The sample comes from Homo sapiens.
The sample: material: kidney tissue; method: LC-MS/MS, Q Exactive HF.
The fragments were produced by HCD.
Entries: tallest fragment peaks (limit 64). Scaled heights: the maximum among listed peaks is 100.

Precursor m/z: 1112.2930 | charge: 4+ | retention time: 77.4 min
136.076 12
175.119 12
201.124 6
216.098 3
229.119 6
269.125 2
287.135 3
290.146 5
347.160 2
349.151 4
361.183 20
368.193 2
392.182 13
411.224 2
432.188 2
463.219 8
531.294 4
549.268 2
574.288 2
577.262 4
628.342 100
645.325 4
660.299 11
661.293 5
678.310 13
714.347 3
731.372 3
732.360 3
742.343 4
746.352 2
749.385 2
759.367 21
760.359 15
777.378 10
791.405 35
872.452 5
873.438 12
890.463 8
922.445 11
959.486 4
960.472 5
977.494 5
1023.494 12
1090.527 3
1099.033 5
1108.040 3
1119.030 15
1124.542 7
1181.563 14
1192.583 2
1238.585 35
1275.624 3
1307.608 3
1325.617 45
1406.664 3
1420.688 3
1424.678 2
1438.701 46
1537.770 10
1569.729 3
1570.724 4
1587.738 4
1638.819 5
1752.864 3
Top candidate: [+43.0058]-IHETTFNSIMKC[+57.0215]DVDIRKDLYANTVLSGGTTMYPGIADR
ID confidence: high
Close rivals: n/a
Elemental formula: C191H305N53O63S3
Bonds covered: 17 of 38
Neutral mass: 4445.143 Da
Order taken from the database: I1-K18, D19-A22, G35-I36
Fragment ions: imm. Y = 136.076, y1 = 175.119, SI internal = 201.124, NT internal = 216.098, DI internal = 229.119, ANT-H2O internal = 269.125, ANT internal = 287.135, y2 = 290.146, FNS internal = 349.151, y3 = 361.183, DLY internal = 392.182, DLYA internal = 463.219, y5 = 531.294, y6 = 628.342, y7 = 791.405, y8 = 922.445, y9 = 1023.494, y21-H2O²⁺ = 1099.033, y21²⁺ = 1108.040, y10 = 1124.542, y11 = 1181.563, y12 = 1238.585, y13-H2O = 1307.608, y13 = 1325.617, y14-H2O = 1420.688, b38³⁺ = 1424.678, y14 = 1438.701, y15 = 1537.770, y16 = 1638.819, y17 = 1752.864